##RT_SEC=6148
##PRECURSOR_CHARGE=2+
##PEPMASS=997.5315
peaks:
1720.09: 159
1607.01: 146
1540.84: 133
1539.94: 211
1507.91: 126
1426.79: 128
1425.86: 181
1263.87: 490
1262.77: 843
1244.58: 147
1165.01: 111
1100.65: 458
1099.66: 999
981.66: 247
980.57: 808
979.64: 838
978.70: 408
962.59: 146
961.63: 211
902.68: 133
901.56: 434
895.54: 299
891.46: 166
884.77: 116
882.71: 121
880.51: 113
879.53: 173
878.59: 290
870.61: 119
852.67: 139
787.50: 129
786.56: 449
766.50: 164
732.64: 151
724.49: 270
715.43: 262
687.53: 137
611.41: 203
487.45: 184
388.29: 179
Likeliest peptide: IVLENYYTPN(deam)GEIVIQK [probable, 90%]
Modified residues: deamidation on N10; Formula: C92H144N20O29; Precursor error: +3.8 ppm; Bonds covered: 10 of 16; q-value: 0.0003; Species: Staphylococcus aureus; Order taken from the database: I1-V2, L3-E4, T8-P9, G11-I13, Q16-K17
Assignments:
388.29,y(3)
487.45,y(4)
786.56,y(7)
901.56,y(8)
1099.66,y(10)
1262.77,y(11)
1425.86,y(12)
1539.94,y(13)
891.46,y(15)++
732.64,b(6)
895.54,b(7)
1507.91,b(13)
1607.01,b(14)
1720.09,b(15)
882.71,y(15)-H2O++
715.43,b(6)-NH3
878.59,b(7)-NH3
979.64,b(8)-NH3
787.50,y(7) isotope
879.53,b(7)-NH3 isotope
902.68,y(8) isotope
1100.65,y(10) isotope
1263.87,y(11) isotope
1426.79,y(12) isotope
1540.84,y(13) isotope

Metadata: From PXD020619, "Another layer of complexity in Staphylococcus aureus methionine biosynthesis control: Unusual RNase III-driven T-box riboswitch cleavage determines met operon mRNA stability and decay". The sample was prepared from Staphylococcus aureus subsp. aureus str. Newman. Recorded for this sample: strain: Newman; material: cells; medium: chemically defined medium without methionine; treatment: methionine addition after methionine deprivation; dose: 10 mM methionine; time: 240 min after methionine addition; method: Orbitrap Elite, label-free. For digestion, trypsin was used. Fragmentation technique: CID. The fragment scans are low resolution (about ±0.5 m/z).